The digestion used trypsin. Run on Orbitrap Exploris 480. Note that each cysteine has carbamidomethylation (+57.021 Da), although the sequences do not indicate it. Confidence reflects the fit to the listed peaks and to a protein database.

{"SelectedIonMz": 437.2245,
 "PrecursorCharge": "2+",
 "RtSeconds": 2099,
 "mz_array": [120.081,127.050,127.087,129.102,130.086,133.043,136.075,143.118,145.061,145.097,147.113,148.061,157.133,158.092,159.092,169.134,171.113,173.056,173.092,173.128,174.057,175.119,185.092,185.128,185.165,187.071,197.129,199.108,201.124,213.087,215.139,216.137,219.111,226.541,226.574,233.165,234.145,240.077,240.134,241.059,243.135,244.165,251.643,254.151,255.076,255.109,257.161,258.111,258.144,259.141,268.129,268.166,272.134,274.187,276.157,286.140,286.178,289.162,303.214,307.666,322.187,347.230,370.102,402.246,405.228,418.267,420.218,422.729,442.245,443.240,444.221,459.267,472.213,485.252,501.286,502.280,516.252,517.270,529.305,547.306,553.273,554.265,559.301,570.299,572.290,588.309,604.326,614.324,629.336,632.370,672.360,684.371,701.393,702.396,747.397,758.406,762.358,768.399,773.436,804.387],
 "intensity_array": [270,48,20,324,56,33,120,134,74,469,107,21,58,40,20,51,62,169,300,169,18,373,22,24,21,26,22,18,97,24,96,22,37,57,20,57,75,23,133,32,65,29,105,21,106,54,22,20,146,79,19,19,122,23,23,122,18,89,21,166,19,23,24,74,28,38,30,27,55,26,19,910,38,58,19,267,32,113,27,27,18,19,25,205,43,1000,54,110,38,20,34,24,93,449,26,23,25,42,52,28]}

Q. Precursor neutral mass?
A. 872.434 Da, from (m/z − 1.00728) × 2.

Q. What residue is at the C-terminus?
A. R, arginine.

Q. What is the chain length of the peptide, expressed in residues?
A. Length: 8 residues.

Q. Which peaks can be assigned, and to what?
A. y5 588.309, y4 459.267, y1 175.119, y5-H2O 570.299, b2 173.056, a3 258.144, b3 286.140, y2-NH3 272.134, y6 701.393, y2 289.162, y3 402.246, a2 145.061, y4-NH3 442.245, y1-NH3 158.092, y6-NH3 684.371, b3-H2O 268.129, b2+i 174.057

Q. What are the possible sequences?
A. DGLEGLNR (confident, 99%)

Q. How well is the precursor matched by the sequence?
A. We calculate m/z 437.2249, so the error is -0.9 ppm.

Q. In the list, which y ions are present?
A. y1, y2, y3, y4, y5 and y6.

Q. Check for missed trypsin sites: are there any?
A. The peptide contains none.